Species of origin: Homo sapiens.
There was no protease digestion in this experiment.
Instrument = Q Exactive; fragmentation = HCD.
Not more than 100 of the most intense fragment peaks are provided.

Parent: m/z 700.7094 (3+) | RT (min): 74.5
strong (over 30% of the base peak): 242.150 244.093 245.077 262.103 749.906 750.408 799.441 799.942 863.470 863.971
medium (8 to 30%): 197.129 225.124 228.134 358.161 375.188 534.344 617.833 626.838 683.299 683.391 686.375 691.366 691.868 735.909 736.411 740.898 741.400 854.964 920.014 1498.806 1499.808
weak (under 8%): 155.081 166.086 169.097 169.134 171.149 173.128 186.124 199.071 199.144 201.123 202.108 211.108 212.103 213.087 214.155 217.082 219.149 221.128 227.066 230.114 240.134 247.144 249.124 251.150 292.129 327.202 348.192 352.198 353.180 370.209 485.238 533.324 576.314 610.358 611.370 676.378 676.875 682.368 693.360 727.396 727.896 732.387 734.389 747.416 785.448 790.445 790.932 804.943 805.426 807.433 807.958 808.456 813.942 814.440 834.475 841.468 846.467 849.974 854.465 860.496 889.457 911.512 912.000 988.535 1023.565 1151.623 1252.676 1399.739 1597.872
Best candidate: (pyro)-QKKEIHLYQTFVVQLQD
Est. probability: 99%
Modified residues: cyclisation to pyroglutamate on the N-terminus
Formula: C97H150N24O28
Calculated mass: 2099.1051 Da
Explained intensity: 75%
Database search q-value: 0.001
Order not fixed by the main ion series: Q1-K2, K3-I5, Q16-D17
Fragment assignments: [(262.103, "y2"), (375.188, "y3"), (240.134, "b2"), (610.358, "b5"), (747.416, "b6"), (860.496, "b7"), (1023.565, "b8"), (1151.623, "b9"), (576.314, "b9++"), (1252.676, "b10"), (626.838, "b10++"), (1399.739, "b11"), (1498.806, "b12"), (749.906, "b12++"), (1597.872, "b13"), (799.441, "b13++"), (863.470, "b14++"), (920.014, "b15++"), (244.093, "y2-H2O"), (245.077, "y2-NH3"), (358.161, "y3-NH3"), (485.238, "y4-H2O"), (617.833, "b10-H2O++"), (691.366, "b11-H2O++"), (740.898, "b12-H2O++"), (741.400, "b12-NH3++"), (790.932, "b13-NH3++"), (854.465, "b14-H2O++"), (854.964, "b14-NH3++"), (171.149, "int VV-CO"), (199.144, "int VV"), (212.103, "int QT-H2O"), (214.155, "int QL-CO"), (219.149, "int FV-CO"), (221.128, "int TF-CO"), (228.134, "int VQ"), (230.114, "int QT"), (242.150, "int QL"), (247.144, "int FV"), (249.124, "int TF"), (251.150, "int IH"), (292.129, "int YQ"), (327.202, "int VVQ"), (348.192, "int TFV"), (370.209, "int QLQ"), (691.868, "b11-H2O++ isotope"), (750.408, "b12++ isotope"), (799.942, "b13++ isotope"), (863.971, "b14++ isotope"), (1499.808, "b12 isotope")]